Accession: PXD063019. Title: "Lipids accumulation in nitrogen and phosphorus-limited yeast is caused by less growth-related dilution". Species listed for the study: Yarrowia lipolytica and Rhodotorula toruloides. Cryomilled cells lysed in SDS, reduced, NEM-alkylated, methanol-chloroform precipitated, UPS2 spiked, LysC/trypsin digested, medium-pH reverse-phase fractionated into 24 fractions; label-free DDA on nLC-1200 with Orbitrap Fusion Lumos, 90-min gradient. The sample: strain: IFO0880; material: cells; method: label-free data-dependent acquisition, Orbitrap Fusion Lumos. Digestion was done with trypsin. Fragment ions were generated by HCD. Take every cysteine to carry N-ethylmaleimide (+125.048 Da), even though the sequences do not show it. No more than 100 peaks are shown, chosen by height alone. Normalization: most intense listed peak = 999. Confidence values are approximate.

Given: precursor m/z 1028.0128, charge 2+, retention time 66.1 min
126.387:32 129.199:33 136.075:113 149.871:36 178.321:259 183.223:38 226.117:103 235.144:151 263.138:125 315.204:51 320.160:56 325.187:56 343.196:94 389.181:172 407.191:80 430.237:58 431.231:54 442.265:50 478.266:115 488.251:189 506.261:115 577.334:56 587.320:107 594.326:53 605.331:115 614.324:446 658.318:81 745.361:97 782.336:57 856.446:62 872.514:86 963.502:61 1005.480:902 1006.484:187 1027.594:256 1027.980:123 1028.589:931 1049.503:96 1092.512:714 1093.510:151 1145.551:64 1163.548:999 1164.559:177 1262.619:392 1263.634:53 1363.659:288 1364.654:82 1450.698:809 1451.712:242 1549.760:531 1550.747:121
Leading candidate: YVGSVVSTVASPYMPSPSAR [99%]
Modified residues: none
Elemental formula: C91H143N23O29S
Theoretical neutral mass: 2054.0143 Da
Error: -1.6 ppm
Intensity explained: 74%
Bond coverage: 13 of 19
Neutral mass: 2054.011 Da
Order taken from the database: Y1-V2, P12-Y13, P15-S16, P17-R20
Annotation: y4 at 430.237; y6 at 614.324; y7 at 745.361; y9 at 1005.480; y10 at 1092.512; y11 at 1163.548; y12 at 1262.619; y13 at 1363.659; y14 at 1450.698; y15 at 1549.760; b2 at 263.138; b3 at 320.160; b4 at 407.191; b5 at 506.261; b6 at 605.331; b10 at 963.502; y11-H2O at 1145.551; b4-H2O at 389.181; b5-H2O at 488.251; b6-H2O at 587.320; a2 at 235.144; a5 at 478.266; a6 at 577.334; int VGSV at 343.196; immonium Y at 136.075; y9 M+1 at 1006.484; y10 M+1 at 1093.510; y11 M+1 at 1164.559; y13 M+1 at 1364.654; y14 M+1 at 1451.712